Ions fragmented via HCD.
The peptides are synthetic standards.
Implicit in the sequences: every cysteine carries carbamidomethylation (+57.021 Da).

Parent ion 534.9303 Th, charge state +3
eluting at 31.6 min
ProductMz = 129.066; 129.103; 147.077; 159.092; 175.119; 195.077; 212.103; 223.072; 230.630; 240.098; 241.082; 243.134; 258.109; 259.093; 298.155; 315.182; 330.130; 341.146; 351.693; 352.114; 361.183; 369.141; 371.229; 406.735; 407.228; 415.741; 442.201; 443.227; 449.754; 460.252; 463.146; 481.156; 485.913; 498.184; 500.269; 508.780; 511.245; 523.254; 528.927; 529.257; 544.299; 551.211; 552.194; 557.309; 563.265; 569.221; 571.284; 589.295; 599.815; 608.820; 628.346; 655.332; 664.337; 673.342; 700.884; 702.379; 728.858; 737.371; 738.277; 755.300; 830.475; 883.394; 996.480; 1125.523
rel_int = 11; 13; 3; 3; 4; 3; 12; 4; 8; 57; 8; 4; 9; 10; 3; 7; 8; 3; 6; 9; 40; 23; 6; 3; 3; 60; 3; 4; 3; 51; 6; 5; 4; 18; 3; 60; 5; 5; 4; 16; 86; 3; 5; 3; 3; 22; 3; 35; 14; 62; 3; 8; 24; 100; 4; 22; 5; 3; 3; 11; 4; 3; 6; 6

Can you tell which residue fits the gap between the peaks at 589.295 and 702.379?
The gap equals 113.084 and corresponds to leucine or isoleucine (L/I), which has a residue mass of 113.084.

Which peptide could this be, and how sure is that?
1. EQEEAWKLEVGER | 99%

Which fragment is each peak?
y11^2 673.342 | y9^2 544.299 | y10^2 608.820 | y7^2 415.741 | y8^2 508.780 | b2-H2O 240.098 | y4 460.252 | y3 361.183 | y5 589.295 | y11-H2O^2 664.337 | b3-H2O 369.141 | b5-H2O 569.221 | y6 702.379 | b4-H2O 498.184 | prec-NH3^3 529.257 | y10-H2O^2 599.815 | b6-H2O 755.300 | int(EE) 259.093 | b2 258.109 | b2-NH3 241.082 | int(EEA) 330.130 | y4^2 230.630 | int(WK) 315.182 | b8-H2O 996.480 | y6^2 351.693 | b9-H2O 1125.523 | int(KLE) 371.229 | y12-NH3^2 728.858 | prec-H2O^3 528.927 | y7 830.475 | y4-NH3 443.227 | y1 175.119 | int(LE) 243.134 | y5-H2O 571.284 | b9-H2O^2 563.265 | b7-H2O^2 442.201 | y12^2 737.371 | imm. W 159.092 | b7-H2O 883.394 | y7-H2O^2 406.735 | int(WKLE) 557.309 | y7-NH3^2 407.228 | y8-NH3^2 500.269

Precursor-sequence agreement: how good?
Theoretical m/z = 534.9301, thus error = +0.3 ppm.

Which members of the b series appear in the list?
b2.

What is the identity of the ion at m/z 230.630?
Identity of m/z 230.630: y4^2 - the last 4 residues (VGER), charge 2+.

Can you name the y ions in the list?
y1, y3, y4, y5, y6, y7, y8, y9, y10, y11 and y12.